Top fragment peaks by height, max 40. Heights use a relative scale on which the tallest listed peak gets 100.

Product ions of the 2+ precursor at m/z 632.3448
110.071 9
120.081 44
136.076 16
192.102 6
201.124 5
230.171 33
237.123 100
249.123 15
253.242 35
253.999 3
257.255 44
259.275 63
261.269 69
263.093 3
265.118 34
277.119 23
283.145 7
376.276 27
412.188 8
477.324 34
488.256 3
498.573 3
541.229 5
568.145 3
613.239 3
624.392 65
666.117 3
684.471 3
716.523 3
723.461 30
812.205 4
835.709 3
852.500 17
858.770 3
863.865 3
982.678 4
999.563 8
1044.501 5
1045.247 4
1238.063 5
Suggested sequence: TYFEVFTK[TMT6plex]
Estimated confidence: 99%
Chemical formula: C59[13C]4H91N10[15N]O16
Calculated monoisotopic mass: 1262.6750 Da
Mass error: +0.1 ppm
Intensity explained: 61%
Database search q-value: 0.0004
Order not shown by the fragments: T1-Y2
Fragment matches:
376.28: y1
477.32: y2
624.39: y3
723.46: y4
852.50: y5
999.56: y6
265.12: b2
412.19: b3
541.23: b4
237.12: a2
249.12: internal FT
277.12: internal FE
120.08: imm. F
136.08: imm. Y
230.17: intact tag

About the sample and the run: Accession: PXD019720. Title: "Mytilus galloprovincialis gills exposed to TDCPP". Sample source (organism): Mytilus galloprovincialis. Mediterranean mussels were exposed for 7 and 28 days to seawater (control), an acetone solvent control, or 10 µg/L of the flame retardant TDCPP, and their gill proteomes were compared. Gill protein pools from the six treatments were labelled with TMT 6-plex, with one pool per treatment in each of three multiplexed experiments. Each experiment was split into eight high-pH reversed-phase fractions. Recorded for this sample: run type: fraction series; material: gills; mixed conditions: control, solvent control (acetone) and TDCPP 10 µg/L at 7 and 28 days; extract: high pH reversed-phase peptide fraction; fraction: fraction 4. Protein cleavage by trypsin. Acquired on LTQ Orbitrap Elite.